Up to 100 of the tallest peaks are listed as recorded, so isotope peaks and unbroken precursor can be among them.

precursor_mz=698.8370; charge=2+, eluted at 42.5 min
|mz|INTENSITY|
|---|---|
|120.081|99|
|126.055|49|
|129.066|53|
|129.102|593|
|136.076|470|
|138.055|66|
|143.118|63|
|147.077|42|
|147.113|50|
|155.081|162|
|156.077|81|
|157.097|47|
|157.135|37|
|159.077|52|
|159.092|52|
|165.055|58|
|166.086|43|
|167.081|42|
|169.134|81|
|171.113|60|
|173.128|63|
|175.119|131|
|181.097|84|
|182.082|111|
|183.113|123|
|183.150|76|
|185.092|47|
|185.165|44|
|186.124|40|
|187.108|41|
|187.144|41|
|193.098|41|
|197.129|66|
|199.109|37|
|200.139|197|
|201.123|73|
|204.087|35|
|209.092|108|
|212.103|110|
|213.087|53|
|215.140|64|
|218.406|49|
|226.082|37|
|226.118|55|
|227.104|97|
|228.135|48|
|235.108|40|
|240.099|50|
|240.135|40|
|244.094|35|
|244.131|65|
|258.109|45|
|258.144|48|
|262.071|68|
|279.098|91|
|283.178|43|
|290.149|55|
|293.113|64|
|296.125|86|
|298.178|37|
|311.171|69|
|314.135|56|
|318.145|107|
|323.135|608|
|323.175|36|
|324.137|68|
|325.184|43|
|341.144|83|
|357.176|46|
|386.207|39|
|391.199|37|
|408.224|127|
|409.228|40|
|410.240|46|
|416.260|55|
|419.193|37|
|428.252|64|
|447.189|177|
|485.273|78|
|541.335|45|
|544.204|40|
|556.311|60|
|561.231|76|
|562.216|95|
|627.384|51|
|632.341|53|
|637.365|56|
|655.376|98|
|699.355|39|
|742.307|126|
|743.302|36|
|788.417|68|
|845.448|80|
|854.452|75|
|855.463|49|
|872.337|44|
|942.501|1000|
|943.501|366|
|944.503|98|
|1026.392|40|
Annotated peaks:
y1 +Y	182.08
y2 +N	296.13
y6	742.31
b2 +GL	171.11
b4 +KE	428.25
b5 +Q	556.31
b6 +V	655.38
y2-NH3	279.10
b4-H2O	410.24
b6-H2O	637.37
a2	143.12
a6	627.38
imm(Y)	136.08
Ranking:
1) GLKEQVPGYENY | medium
Measured neutral mass: 1395.659 Da

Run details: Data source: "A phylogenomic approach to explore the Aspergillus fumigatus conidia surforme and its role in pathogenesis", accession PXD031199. Trypsin shaving of the conidial surface of four Aspergillus species (A. fumigatus, A. fischeri, A. oerlinghausenensis, A. lentulus) in resting and swollen (4 h germinated) conidia. The aim is to find surface proteins unique to A. fumigatus. Three biological replicates per species. Recorded for this sample: material: conidial surface peptides (trypsin shaving); medium: potato dextrose agar. Digestion: trypsin. Spectra were acquired on Q Exactive HF.